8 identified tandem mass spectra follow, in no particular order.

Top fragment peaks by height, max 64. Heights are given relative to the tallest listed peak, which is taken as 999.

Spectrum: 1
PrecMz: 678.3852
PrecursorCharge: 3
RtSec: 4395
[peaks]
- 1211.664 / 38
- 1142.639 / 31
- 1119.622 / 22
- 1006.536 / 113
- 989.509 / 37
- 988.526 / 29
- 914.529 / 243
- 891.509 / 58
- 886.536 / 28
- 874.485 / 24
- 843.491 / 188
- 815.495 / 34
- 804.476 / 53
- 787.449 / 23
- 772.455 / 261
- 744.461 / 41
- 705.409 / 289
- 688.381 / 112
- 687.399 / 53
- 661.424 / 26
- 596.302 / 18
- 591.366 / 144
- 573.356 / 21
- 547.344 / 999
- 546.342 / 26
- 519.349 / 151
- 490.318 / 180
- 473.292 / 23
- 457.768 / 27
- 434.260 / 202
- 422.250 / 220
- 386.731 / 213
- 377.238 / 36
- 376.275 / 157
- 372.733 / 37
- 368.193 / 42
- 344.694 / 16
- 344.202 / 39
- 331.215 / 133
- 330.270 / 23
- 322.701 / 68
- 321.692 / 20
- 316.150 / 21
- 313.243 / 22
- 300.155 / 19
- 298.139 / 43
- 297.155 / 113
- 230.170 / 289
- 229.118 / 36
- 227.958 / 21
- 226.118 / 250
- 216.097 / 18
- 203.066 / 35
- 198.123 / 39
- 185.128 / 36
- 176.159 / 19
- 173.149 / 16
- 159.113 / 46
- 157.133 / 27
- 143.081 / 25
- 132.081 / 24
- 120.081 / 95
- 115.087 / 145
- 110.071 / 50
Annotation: 547.34 b3 | 705.41 y4 | 230.17 tag ion | 772.46 b5 | 226.12 int PQ | 914.53 b7 | 434.26 b2 | 843.49 b6 | 490.32 y2 | 376.28 y1 | 519.35 a3 | 115.09 int AA-CO | 591.37 y3 | 297.16 int PQA | 1006.54 y7 | 688.38 y4-NH3 | 120.08 imm(F) | 891.51 y6 | 687.40 y4-H2O | 804.48 y5 | 298.14 int IDS-H2O | 368.19 int PQAA | 744.46 a5 | 344.20 y4-H2O(2+) | 198.12 int PQ-CO | 1211.66 b10-H2O | 989.51 y7-NH3 | 377.24 b1 | 229.12 int ID | 185.13 int AI | 203.07 int DS | 815.50 a6 | 1142.64 b9 | 988.53 y7-H2O | 886.54 a7 | 157.13 int AI-CO | 143.08 int AA | 874.49 y6-NH3 | 473.29 y2-NH3 | 787.45 y5-NH3 | 1119.62 y8 | 573.36 y3-H2O | 316.15 int IDS | 300.16 int AID | 216.10 int NT | 596.30 int PQAAID | 344.69 y4-NH3(2+)
Top candidate: (tmt)-FGIPQAAIDSVNTNK(tmt), secure

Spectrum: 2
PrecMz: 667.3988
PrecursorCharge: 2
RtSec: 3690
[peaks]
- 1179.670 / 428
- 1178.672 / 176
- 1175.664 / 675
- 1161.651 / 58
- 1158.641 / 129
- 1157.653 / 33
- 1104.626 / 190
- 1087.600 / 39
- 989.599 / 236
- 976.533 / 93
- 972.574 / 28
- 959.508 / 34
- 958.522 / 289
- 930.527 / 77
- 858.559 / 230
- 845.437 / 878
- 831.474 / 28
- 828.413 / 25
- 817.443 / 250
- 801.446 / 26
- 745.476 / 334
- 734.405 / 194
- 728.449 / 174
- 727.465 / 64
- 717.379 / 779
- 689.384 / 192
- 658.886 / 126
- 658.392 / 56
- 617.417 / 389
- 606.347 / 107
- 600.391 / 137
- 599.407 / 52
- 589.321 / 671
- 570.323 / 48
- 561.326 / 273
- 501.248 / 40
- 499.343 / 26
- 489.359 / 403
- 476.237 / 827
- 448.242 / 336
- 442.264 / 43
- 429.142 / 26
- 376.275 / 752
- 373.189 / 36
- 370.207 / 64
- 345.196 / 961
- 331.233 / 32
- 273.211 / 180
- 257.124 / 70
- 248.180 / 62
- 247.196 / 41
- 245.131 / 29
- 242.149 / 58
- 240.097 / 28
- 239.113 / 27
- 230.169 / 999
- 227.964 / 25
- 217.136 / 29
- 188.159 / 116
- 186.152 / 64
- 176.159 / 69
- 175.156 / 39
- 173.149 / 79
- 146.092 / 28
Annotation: 230.17 tag ion | 345.20 b1 | 845.44 b5 | 476.24 b2 | 717.38 b4 | 376.28 y1 | 589.32 b3 | 489.36 y2 | 617.42 y3 | 448.24 a2 | 745.48 y4 | 958.52 b6 | 561.33 a3 | 817.44 a5 | 989.60 y6 | 858.56 y5 | 689.38 a4 | 728.45 y4-NH3 | 600.39 y3-NH3 | 658.89 precursor-NH3(2+) | 930.53 a6 | 257.12 int QQ | 370.21 int LQQ | 727.47 y4-H2O | 242.15 int LQ | 658.39 precursor-H2O(2+) | 599.41 y3-H2O | 501.25 int MLQQ | 373.19 int MLQ | 245.13 int ML | 217.14 int ML-CO | 972.57 y6-NH3 | 828.41 b5-NH3
Top candidate: (tmt)-DMLQQIK(tmt), secure

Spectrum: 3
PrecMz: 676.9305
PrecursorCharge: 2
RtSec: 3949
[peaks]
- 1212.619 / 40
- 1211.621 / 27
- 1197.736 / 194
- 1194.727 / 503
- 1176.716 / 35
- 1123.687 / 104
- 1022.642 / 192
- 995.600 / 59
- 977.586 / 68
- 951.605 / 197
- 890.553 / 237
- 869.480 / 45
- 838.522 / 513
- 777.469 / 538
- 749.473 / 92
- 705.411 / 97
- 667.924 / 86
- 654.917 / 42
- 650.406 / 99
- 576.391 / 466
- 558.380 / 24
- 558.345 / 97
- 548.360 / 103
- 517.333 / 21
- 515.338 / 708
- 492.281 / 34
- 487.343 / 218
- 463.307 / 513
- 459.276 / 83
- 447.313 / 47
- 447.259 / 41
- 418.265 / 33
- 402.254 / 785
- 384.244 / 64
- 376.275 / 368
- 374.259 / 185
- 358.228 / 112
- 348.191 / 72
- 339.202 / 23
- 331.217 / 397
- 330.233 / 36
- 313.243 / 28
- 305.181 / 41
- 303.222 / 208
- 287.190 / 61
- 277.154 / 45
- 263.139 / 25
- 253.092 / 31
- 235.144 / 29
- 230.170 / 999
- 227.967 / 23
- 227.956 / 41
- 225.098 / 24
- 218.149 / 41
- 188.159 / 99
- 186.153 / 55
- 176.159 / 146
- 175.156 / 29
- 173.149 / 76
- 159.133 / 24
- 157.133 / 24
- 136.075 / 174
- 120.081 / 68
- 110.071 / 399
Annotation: 230.17 tag ion | 402.25 b2 | 515.34 b3 | 777.47 b5 | 838.52 y5 | 463.31 y2 | 576.39 y3 | 331.22 b1 | 376.28 y1 | 890.55 b6 | 487.34 a3 | 303.22 a1 | 951.61 y6 | 1022.64 y7 | 374.26 a2 | 136.08 imm(Y) | 749.47 a5 | 667.92 precursor-H2O(2+) | 348.19 int AIY | 977.59 b7 | 384.24 b2-H2O | 277.15 int IY | 447.26 int AIYV | 235.14 int YV-CO | 263.14 int YV | 558.38 y3-H2O
Top candidate: (tmt)-TAIYVLSK(tmt), secure

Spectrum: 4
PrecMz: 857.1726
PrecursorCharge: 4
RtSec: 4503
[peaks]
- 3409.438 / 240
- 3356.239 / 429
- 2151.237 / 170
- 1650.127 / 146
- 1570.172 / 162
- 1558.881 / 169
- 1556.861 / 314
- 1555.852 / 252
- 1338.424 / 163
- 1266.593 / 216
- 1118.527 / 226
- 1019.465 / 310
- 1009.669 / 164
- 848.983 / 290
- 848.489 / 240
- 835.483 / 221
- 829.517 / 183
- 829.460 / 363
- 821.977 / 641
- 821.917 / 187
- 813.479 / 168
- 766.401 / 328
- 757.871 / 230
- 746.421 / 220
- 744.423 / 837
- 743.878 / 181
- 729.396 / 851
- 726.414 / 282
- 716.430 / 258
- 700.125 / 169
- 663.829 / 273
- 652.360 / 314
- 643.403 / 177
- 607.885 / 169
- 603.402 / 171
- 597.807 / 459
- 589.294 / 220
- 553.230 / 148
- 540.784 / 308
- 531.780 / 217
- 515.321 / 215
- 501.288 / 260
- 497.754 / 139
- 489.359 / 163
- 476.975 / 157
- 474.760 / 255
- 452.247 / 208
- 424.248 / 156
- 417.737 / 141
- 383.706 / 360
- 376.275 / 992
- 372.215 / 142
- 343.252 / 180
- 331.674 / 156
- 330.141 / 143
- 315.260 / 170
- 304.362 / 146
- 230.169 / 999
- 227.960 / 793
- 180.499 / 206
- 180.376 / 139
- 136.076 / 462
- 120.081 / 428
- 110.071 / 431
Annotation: 230.17 tag ion | 376.28 y1 | 136.08 imm(Y) | 597.81 b9(2+) | 110.07 imm(H) | 120.08 imm(F) | 383.71 b5(2+) | 766.40 b5 | 652.36 b4 | 540.78 b8(2+) | 474.76 b7-H2O(2+) | 848.49 y5 | 589.29 b9-NH3(2+) | 531.78 b8-H2O(2+) | 821.92 b13(2+) | 603.40 y3 | 489.36 y2 | 424.25 b2
Top candidate: (tmt)-GHLDNISNNMFIGATNYENNEMNNIK(tmt), probable

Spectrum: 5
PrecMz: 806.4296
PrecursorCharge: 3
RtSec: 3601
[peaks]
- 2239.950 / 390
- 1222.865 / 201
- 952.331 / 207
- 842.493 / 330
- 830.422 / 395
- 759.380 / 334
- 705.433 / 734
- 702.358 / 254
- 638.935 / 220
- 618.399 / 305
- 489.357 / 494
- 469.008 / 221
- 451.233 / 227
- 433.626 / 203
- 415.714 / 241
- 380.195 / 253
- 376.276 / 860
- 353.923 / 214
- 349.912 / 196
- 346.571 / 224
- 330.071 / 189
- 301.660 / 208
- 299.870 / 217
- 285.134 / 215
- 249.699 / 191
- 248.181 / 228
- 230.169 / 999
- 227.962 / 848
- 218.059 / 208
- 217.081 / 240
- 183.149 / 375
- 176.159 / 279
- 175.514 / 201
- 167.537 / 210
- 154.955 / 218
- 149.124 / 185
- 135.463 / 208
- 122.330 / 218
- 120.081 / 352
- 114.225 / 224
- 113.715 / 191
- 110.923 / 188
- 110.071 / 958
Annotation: 230.17 tag ion | 110.07 imm(H) | 376.28 y1 | 705.43 y4 | 489.36 y2 | 830.42 b7 | 120.08 imm(F) | 759.38 b6 | 842.49 y5 | 618.40 y3 | 702.36 b5
Top candidate: (tmt)-ASEANGAASETPLFHSELK(tmt), probable

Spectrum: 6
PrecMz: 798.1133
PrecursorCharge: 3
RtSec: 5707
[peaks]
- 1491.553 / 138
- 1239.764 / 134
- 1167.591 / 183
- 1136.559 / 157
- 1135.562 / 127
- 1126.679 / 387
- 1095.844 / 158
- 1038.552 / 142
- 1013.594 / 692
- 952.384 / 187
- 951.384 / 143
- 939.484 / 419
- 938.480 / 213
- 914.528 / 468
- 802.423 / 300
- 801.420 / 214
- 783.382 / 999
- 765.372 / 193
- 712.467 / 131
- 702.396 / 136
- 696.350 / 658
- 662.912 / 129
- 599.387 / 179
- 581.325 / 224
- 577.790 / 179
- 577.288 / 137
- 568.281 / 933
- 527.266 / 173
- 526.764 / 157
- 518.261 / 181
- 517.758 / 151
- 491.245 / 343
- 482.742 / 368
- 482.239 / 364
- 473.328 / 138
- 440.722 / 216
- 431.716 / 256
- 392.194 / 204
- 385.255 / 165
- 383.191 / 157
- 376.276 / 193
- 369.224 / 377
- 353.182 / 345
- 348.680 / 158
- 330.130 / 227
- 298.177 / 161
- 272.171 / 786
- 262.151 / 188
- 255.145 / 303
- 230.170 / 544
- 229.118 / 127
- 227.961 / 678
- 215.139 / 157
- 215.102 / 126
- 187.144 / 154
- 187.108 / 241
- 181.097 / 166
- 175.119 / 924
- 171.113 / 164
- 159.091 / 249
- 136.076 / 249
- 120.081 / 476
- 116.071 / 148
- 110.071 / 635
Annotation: 783.38 b5 | 568.28 b9-H2O(2+) | 175.12 y1 | 272.17 y2 | 1013.59 y9 | 696.35 b4 | 110.07 imm(H) | 230.17 tag ion | 914.53 y8 | 1126.68 y10 | 482.74 b7-H2O(2+)+i | 482.24 b7-H2O(2+) | 491.25 b7(2+) | 255.15 y2-NH3 | 431.72 b6-H2O(2+) | 187.11 int DV-CO | 330.13 int DVD | 581.33 b3 | 440.72 b6(2+) | 392.19 b5(2+) | 765.37 b5-H2O | 518.26 b8-H2O(2+)+i | 599.39 y5 | 577.79 b9(2+)+i | 527.27 b8(2+)+i | 385.26 y3 | 348.68 b4(2+) | 526.76 b8(2+) | 1136.56 b9-H2O+i | 215.14 int TI | 383.19 b5-H2O(2+) | 187.14 int TI-CO | 517.76 b8-H2O(2+) | 577.29 b9(2+) | 1239.76 y11 | 712.47 y6 | 1135.56 b9-H2O | 215.10 int DV
Top candidate: (tmt)-HDVDSPTATILVDSLTLIPR, secure

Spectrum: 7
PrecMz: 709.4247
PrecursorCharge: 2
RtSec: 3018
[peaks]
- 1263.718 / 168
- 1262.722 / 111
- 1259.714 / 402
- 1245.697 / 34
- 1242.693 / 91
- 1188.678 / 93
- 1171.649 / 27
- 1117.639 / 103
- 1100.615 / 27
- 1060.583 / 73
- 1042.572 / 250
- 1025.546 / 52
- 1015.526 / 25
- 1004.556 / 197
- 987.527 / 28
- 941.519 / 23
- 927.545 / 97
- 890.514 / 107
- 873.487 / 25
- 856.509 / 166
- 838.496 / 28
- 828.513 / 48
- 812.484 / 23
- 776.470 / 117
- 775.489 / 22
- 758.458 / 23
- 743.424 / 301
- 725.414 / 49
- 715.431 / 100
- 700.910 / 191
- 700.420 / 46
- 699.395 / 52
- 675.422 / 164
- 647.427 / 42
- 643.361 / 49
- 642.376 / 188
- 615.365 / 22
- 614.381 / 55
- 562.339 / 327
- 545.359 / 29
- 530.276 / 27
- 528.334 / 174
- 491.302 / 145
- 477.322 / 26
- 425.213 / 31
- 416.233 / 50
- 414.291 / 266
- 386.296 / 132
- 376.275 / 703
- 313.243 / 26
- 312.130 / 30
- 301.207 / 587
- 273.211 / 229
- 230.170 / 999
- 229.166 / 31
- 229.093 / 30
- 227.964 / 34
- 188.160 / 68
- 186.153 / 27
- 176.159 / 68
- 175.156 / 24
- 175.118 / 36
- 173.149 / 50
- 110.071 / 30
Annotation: 230.17 tag ion | 376.28 y1 | 301.21 b1 | 562.34 y3 | 743.42 b5 | 414.29 b2 | 1042.57 b8 | 273.21 a1 | 1004.56 y7 | 700.91 precursor-NH3(2+) | 642.38 b4 | 528.33 b3 | 856.51 b6 | 675.42 y4 | 491.30 y2 | 386.30 a2 | 776.47 y5 | 890.51 y6 | 1117.64 y8 | 715.43 a5 | 927.55 b7 | 614.38 a4 | 1025.55 b8-NH3 | 725.41 b5-H2O | 828.51 a6 | 700.42 precursor-H2O(2+) | 229.09 int NN | 987.53 y7-NH3 | 838.50 b6-H2O | 1100.62 y8-NH3 | 873.49 y6-NH3 | 758.46 y5-H2O
Top candidate: (tmt)-AINNTIADK(tmt), secure

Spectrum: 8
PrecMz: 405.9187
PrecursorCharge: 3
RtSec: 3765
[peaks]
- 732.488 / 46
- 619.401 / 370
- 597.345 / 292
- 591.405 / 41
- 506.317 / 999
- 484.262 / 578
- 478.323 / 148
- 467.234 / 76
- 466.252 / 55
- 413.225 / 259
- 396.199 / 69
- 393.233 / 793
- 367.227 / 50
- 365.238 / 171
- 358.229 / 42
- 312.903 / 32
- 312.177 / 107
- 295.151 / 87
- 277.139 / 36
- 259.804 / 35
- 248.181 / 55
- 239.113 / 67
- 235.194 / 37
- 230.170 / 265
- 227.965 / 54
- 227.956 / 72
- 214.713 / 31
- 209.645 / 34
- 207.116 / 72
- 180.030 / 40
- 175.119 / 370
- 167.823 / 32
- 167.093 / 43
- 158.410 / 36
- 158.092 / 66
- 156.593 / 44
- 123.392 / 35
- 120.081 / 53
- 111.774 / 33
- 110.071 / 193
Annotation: 506.32 b2 | 393.23 b1 | 484.26 y4 | 175.12 y1 | 619.40 b3 | 597.35 y5 | 230.17 tag ion | 413.23 y3 | 110.07 imm(H) | 365.24 a1 | 478.32 a2 | 312.18 y2 | 295.15 y2-NH3 | 467.23 y4-NH3 | 207.12 y3(2+) | 396.20 y3-NH3 | 239.11 int TH | 158.09 y1-NH3 | 466.25 y4-H2O | 732.49 b4 | 156.59 y2(2+) | 591.41 a3
Top candidate: (tmt)-YLLLATHR, secure

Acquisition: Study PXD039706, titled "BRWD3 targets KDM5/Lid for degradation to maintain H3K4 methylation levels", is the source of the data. The material is from Drosophila melanogaster. Sample details: material: embryos; time: 18-24 h after egg laying; extract: anti-HA immunoprecipitation; mixed conditions: BRWD3-HA IP and Oregon-R control IP, 3 replicates each. Proteins were subjected to digestion with trypsin. Instrument and fragmentation method: Orbitrap Fusion, HCD.